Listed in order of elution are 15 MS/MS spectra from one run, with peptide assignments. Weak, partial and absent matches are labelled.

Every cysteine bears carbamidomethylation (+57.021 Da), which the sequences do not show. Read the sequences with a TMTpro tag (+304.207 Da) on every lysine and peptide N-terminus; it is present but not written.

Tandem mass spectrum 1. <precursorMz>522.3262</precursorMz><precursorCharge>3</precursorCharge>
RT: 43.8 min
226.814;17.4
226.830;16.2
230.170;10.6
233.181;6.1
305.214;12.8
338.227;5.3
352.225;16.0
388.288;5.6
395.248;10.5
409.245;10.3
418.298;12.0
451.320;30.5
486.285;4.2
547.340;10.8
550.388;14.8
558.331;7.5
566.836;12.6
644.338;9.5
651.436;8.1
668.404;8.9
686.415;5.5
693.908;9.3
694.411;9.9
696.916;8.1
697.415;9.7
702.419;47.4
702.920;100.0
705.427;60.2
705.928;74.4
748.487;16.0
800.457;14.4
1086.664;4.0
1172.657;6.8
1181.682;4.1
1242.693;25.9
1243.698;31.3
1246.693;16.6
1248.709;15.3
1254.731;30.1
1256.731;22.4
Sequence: LERNPTVK
Conf.: 0.99
Intensity explained: 20%
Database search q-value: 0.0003
Order not shown by the fragments: none
Labelled peaks:
mz,ion
451.320,y1
550.388,y2
651.436,y3
748.487,y4
418.298,b1
547.340,b2
352.225,b3 2+
409.245,b4 2+
686.415,b3-NH3
800.457,b4-NH3
305.214,cleaved tag

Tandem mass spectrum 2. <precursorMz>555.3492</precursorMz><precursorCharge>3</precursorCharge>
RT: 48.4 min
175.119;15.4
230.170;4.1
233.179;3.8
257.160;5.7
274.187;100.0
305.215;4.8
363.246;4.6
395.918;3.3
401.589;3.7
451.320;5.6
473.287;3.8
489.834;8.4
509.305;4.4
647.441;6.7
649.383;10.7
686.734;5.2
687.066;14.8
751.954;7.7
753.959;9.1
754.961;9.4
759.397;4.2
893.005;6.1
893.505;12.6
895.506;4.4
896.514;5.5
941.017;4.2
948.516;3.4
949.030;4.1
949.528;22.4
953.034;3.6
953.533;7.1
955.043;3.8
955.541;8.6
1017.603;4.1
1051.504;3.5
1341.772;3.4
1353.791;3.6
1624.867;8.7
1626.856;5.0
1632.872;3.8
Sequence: LREVSQPVK
Conf.: 0.85
Intensity explained: 7%
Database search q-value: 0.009
Order not shown by the fragments: L1-Q6, P7-V8
Labelled peaks:
mz,ion
451.320,y1
647.441,y3
1017.603,b6
509.305,b6 2+
305.215,cleaved tag

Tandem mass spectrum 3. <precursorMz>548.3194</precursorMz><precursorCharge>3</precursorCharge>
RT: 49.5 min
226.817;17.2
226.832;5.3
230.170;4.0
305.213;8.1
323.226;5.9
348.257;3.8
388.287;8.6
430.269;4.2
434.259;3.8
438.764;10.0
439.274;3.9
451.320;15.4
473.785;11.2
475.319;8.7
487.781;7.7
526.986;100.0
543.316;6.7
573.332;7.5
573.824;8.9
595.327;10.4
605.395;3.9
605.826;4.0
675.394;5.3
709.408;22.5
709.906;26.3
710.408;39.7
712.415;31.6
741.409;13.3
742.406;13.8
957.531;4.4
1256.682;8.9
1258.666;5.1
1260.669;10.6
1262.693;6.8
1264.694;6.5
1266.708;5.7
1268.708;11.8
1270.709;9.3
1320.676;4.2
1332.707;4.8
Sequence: GLLDRDAM(+15.99)K
Conf.: 0.90
Intensity explained: 32%
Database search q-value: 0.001
Order not shown by the fragments: G1-L2, L3-R5, A7-M8
Labelled peaks:
mz,ion
451.320,y1
475.319,b2
430.269,b5 2+
487.781,b6 2+
605.395,y3-CH4SO
1264.694,y8-NH3
957.531,b6-NH3
526.986,p-CH4SO 3+
305.213,cleaved tag

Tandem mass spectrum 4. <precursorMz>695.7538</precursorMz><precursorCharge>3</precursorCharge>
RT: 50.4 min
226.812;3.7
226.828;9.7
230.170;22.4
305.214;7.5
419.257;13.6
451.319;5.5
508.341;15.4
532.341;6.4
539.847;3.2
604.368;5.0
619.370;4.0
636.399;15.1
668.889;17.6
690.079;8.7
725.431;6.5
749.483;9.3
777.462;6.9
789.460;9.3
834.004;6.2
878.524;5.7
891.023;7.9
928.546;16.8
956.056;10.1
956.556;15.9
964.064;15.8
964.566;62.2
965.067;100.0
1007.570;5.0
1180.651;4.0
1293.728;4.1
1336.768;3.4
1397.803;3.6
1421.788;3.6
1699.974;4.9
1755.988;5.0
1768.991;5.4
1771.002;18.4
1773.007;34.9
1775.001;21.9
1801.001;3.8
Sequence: NLGGKEEIQGK
Conf.: 0.99
Intensity explained: 29%
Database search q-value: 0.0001
Order not shown by the fragments: G3-K5
Labelled peaks:
mz,ion
451.319,y1
508.341,y2
636.399,y3
749.483,y4
878.524,y5
1007.570,y6
777.462,y9 2+
834.004,y10 2+
419.257,b1
532.341,b2
539.847,b5 2+
604.368,b6 2+
1336.768,b7
668.889,b7 2+
725.431,b8 2+
789.460,b9 2+
619.370,y3-NH3
690.079,p-NH3 3+
305.214,cleaved tag

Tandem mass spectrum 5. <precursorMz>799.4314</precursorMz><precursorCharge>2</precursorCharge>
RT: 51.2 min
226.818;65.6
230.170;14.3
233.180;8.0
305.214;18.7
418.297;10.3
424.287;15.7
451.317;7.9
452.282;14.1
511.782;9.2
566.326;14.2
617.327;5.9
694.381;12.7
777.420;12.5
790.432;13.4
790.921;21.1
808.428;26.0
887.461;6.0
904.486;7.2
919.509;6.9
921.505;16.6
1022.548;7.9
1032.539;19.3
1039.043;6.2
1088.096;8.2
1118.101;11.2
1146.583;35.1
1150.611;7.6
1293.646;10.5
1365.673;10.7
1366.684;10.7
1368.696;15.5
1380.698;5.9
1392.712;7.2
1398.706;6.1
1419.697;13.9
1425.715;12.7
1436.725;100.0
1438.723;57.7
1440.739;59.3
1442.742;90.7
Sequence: FNGANITQTTAR
Conf.: 0.99
Intensity explained: 29%
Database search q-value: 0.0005
Order not shown by the fragments: G3-A4, T9-R12
Labelled peaks:
mz,ion
790.432,y7
904.486,y8
1032.539,y10
1146.583,y11
452.282,b1
566.326,b2
694.381,b4
808.428,b5
921.505,b6
1022.548,b7
1150.611,b8
887.461,y8-NH3
424.287,a1
790.921,p-NH3 2+
305.214,cleaved tag

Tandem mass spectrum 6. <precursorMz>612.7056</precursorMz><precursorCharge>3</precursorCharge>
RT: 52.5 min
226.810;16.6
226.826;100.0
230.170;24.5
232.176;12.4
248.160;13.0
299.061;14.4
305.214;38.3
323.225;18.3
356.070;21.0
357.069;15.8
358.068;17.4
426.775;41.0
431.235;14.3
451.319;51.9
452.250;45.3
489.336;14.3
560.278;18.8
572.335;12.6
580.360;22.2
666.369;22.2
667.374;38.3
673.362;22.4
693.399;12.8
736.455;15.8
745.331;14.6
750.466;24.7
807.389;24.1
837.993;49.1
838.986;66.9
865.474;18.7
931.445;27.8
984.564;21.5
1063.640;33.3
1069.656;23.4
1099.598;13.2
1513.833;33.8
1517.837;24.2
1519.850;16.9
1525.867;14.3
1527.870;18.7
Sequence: KDYAGLEK
Conf.: 0.99
Intensity explained: 23%
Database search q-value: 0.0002
Order not shown by the fragments: Y3-A4
Labelled peaks:
mz,ion
451.319,y1
580.360,y2
750.466,y4
984.564,y6
1099.598,y7
426.775,b2 2+
572.335,b5 2+
693.399,b7 2+
305.214,cleaved tag

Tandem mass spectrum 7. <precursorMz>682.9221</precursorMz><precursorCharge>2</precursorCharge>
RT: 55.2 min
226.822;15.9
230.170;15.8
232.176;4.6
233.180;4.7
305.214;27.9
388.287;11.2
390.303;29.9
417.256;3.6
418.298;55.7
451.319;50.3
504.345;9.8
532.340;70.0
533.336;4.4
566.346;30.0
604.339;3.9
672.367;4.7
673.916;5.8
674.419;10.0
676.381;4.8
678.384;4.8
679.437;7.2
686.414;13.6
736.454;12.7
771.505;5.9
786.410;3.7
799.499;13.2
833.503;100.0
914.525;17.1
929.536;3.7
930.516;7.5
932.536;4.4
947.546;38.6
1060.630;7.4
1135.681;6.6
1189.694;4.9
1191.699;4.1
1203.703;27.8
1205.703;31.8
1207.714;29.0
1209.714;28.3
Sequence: INPGIDK
Conf.: 0.99
Intensity explained: 68%
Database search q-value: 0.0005
Order not shown by the fragments: none
Labelled peaks:
mz,ion
451.319,y1
566.346,y2
679.437,y3
736.454,y4
833.503,y5
417.256,y5 2+
947.546,y6
418.298,b1
532.340,b2
686.414,b4
799.499,b5
914.525,b6
929.536,y6-H2O
930.516,y6-NH3
390.303,a1
504.345,a2
771.505,a5
673.916,p-H2O 2+
305.214,cleaved tag

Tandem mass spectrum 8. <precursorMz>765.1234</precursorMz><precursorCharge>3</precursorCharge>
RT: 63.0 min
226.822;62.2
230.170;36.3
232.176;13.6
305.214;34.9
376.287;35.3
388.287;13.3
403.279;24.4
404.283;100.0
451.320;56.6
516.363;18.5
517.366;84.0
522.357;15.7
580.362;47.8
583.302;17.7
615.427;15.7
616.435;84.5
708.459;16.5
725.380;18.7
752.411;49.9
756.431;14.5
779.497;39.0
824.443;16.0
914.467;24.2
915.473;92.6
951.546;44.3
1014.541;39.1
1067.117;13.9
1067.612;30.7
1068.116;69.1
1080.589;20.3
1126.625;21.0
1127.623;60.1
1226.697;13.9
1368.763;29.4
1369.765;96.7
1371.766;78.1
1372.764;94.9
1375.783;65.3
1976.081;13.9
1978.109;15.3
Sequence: YDAAVITKDSVAK
Conf.: 0.90
Intensity explained: 11%
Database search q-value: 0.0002
Order not shown by the fragments: Y1-D2, I6-D9, S10-V11
Labelled peaks:
mz,ion
451.320,y1
522.357,y2
708.459,y4
583.302,b2
725.380,b4
824.443,b5
305.214,cleaved tag
Likely co-fragmented peptide: VLVYGDEK, 2+, precursor 765.95. Ions: b2 517.366, y2 580.362, b3 616.435, y4 752.411, b4 779.497, y5 915.473, b6 951.546, y6 1014.541, b7 1080.589, y7 1127.623

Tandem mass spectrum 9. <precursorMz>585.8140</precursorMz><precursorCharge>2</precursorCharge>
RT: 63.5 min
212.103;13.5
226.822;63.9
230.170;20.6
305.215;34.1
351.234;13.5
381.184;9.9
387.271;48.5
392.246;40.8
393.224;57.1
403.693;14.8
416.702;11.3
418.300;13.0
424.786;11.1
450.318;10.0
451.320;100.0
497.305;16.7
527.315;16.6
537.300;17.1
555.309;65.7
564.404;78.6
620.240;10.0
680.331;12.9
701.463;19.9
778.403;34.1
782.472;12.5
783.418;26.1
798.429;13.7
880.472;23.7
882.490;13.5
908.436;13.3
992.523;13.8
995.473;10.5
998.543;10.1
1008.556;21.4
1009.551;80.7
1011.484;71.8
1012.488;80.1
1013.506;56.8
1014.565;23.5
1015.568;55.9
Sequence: WATDFAR
Conf.: 0.85
Intensity explained: 11%
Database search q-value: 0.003
Order not shown by the fragments: A2-D4, F5-R7
Labelled peaks:
mz,ion
393.224,y3
680.331,y6
778.403,b4
305.215,cleaved tag

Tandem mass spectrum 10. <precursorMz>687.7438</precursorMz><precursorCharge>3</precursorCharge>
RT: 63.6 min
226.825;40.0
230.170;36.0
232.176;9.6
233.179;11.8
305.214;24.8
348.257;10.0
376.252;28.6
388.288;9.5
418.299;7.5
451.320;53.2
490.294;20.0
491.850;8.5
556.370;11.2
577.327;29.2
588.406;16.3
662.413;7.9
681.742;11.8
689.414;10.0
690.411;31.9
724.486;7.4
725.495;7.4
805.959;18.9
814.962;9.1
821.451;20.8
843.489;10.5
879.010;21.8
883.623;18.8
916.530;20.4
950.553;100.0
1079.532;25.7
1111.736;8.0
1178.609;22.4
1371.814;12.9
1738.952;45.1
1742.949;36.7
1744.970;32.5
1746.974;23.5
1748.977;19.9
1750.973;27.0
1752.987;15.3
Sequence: ANSLMEEVKK
Conf.: 0.99
Intensity explained: 43%
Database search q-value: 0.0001
Order not shown by the fragments: none
Labelled peaks:
mz,ion
451.320,y1
883.623,y2
491.850,y3 2+
1111.736,y4
556.370,y4 2+
1371.814,y6
843.489,y9 2+
376.252,b1
490.294,b2
577.327,b3
690.411,b4
821.451,b5
1079.532,b7
1178.609,b8
805.959,b9 2+
348.257,a1
662.413,a4
681.742,p-H2O 3+
305.214,cleaved tag

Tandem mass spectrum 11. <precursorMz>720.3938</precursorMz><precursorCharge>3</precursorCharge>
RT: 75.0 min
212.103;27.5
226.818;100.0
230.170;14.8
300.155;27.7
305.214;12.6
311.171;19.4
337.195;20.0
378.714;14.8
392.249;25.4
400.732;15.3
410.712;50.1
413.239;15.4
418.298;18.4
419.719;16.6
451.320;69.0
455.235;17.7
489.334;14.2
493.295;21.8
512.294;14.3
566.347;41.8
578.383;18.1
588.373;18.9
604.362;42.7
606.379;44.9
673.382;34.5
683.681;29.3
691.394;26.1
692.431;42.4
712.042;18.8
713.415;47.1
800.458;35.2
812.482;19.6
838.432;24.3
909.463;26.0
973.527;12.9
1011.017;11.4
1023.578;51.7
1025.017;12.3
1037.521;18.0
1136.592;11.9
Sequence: LADSM(+15.99)AQVPNVFDK
Conf.: 0.99
Intensity explained: 48%
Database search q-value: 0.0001
Order not shown by the fragments: P9-N10
Labelled peaks:
mz,ion
451.320,y1
566.347,y2
713.415,y3
812.482,y4
1023.578,y6
512.294,y6 2+
418.298,b1
489.334,b2
604.362,b3
691.394,b4
838.432,b5
909.463,b6
1037.521,b7
1136.592,b8
673.382,b4-H2O
973.527,b7-CH4SO
212.103,int. PN
311.171,int. VPN
305.214,cleaved tag

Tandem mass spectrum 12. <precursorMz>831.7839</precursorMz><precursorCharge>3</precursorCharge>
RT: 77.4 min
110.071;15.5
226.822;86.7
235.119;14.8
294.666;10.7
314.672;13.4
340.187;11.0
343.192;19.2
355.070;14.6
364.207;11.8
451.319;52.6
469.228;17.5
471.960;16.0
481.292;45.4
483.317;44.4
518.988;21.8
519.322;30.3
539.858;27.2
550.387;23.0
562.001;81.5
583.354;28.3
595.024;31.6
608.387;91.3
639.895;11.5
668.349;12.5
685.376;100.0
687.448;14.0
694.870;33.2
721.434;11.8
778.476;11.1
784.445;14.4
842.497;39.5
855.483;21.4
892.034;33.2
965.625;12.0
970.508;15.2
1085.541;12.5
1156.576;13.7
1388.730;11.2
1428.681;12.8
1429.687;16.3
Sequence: SRPLDAITDDWMTHVK
Conf.: 0.90
Intensity explained: 14%
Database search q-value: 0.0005
Order not shown by the fragments: S1-D10, W11-T13
Labelled peaks:
mz,ion
451.319,y1
550.387,y2
687.448,y3
1388.730,b10
694.870,b10 2+
110.071,imm(H)
Likely co-fragmented peptide: LKDLHPELEVIGTNADDAVPHYLR, 4+, precursor 831.71. Ions: y5 685.376, y6 784.445, y7 855.483, b3 965.625, y8 970.508, y9 1085.541, y10 1156.576, y13 1428.681

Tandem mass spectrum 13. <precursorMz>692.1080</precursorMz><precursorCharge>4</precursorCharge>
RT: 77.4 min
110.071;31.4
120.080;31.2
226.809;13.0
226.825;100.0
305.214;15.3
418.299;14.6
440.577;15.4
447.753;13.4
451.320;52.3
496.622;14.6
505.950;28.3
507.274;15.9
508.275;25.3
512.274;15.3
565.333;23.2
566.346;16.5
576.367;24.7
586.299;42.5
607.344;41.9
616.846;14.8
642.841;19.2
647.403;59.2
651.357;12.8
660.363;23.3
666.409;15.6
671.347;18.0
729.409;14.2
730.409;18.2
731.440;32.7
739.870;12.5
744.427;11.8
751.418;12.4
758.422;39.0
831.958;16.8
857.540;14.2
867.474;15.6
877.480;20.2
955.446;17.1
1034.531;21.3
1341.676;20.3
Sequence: TGIAPLFNEEQMTYHYDK
Conf.: 0.90
Intensity explained: 27%
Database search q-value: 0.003
Order not shown by the fragments: T1-I3, P5-L6, F7-H15
Labelled peaks:
mz,ion
451.320,y1
566.346,y2
729.409,y3
576.367,b3
647.403,b4
857.540,b6
110.071,imm(H)
120.080,imm(F)
305.214,cleaved tag

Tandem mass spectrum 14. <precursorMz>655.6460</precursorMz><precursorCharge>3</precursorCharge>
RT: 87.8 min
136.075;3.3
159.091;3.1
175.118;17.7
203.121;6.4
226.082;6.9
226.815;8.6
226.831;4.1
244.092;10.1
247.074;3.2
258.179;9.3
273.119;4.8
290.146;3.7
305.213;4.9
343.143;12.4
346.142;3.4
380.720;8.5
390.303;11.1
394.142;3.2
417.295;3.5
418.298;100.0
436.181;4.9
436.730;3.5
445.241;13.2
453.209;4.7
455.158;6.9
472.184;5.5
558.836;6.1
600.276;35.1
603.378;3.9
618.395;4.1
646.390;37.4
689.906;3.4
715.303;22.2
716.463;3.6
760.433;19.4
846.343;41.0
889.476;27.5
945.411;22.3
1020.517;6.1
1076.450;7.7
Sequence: LPMNEMVMDFYDR
Conf.: 0.99
Intensity explained: 83%
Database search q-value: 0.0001
Order not shown by the fragments: P2-M3
Labelled peaks:
mz,ion
175.118,y1
290.146,y2
453.209,y3
600.276,y4
715.303,y5
846.343,y6
945.411,y7
1076.450,y8
418.298,b1
646.390,b3
760.433,b4
889.476,b5
1020.517,b6
273.119,y2-NH3
436.181,y3-NH3
390.303,a1
618.395,a3
226.082,int. NE-H2O
244.092,int. NE
247.074,int. MD
343.143,int. PMN
346.142,int. VMD
394.142,int. MDF
472.184,int. PMNE
136.075,imm(Y)
305.213,cleaved tag

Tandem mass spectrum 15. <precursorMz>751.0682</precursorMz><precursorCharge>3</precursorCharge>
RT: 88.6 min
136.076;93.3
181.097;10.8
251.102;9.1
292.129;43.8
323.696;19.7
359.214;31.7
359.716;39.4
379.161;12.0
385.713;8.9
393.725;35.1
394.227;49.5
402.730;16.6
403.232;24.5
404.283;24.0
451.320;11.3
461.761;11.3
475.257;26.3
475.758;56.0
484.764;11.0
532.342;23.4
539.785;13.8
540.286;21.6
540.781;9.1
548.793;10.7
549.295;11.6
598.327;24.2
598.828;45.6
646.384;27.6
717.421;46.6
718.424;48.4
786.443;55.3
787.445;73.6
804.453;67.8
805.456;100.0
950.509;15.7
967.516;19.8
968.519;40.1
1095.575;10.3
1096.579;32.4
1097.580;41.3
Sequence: WETYPEYVEWLK
Conf.: 0.60
Labelled peaks:
mz,ion
451.320,y1
136.076,imm(Y)

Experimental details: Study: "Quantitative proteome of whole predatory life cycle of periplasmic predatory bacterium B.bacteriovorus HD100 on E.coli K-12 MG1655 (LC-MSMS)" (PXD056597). Organism(s): Bdellovibrio bacteriovorus HD100. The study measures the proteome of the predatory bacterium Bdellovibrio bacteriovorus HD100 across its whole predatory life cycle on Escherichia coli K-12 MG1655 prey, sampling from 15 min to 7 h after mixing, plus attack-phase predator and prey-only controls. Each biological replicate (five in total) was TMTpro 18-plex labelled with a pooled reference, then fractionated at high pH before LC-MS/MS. The sample: strain: HD100 and K-12 MG1655; material: cell pellet; genotype: wild type; medium: Ca/HEPES buffer. Proteins were cut into peptides with trypsin. The measurements were made on Orbitrap Fusion Lumos.